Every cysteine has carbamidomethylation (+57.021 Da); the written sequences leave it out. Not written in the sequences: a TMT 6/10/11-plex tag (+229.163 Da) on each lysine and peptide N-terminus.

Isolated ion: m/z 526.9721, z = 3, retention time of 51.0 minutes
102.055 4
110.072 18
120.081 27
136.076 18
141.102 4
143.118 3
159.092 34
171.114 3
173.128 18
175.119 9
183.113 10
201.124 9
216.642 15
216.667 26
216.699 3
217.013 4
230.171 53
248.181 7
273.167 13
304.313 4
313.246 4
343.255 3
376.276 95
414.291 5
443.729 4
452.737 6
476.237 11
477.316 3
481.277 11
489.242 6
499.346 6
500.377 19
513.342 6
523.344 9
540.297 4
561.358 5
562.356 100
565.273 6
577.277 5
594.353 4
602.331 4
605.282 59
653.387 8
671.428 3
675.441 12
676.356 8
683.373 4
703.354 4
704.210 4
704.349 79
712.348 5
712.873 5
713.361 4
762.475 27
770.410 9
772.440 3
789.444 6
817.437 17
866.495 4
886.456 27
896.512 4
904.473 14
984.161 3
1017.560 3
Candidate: MN(deam)EVISLWK, probability 0.98
Modified residues: deamidation on N2
Elemental formula: C67[13C]8H121N13[15N]2O19S
Calculated monoisotopic mass: 1577.8893 Da
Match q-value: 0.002
Order not shown by the fragments: M1-N2
Peak assignments:
102.055 4 imm E
110.072 18 unassigned
120.081 27 unassigned
136.076 18 unassigned
141.102 4 unassigned
143.118 3 unassigned
159.092 34 imm W
171.114 3 unassigned
173.128 18 internal IS-CO
175.119 9 unassigned
183.113 10 internal IS-H2O
201.124 9 internal IS
216.642 15 unassigned
216.667 26 unassigned
216.699 3 unassigned
217.013 4 unassigned
230.171 53 whole tag
248.181 7 unassigned
273.167 13 y2-NH3++
304.313 4 unassigned
313.246 4 unassigned
343.255 3 unassigned
376.276 95 y1
414.291 5 unassigned
443.729 4 unassigned
452.737 6 unassigned
476.237 11 b2
477.316 3 unassigned
481.277 11 unassigned
489.242 6 unassigned
499.346 6 unassigned
500.377 19 unassigned
513.342 6 unassigned
523.344 9 unassigned
540.297 4 unassigned
561.358 5 unassigned
562.356 100 y2
565.273 6 unassigned
577.277 5 unassigned
594.353 4 unassigned
602.331 4 unassigned
605.282 59 b3
653.387 8 unassigned
671.428 3 unassigned
675.441 12 y3
676.356 8 a4
683.373 4 unassigned
703.354 4 unassigned
704.210 4 unassigned
704.349 79 b4
712.348 5 unassigned
712.873 5 unassigned
713.361 4 unassigned
762.475 27 y4
770.410 9 unassigned
772.440 3 unassigned
789.444 6 a5
817.437 17 b5
866.495 4 unassigned
886.456 27 b6-H2O
896.512 4 unassigned
904.473 14 b6
984.161 3 unassigned
1017.560 3 b7

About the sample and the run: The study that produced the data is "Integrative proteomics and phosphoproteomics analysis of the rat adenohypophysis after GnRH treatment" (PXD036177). Source organism: Rattus norvegicus. Protease: trypsin. Instrument used: Q Exactive HF. Fragmentation used: HCD.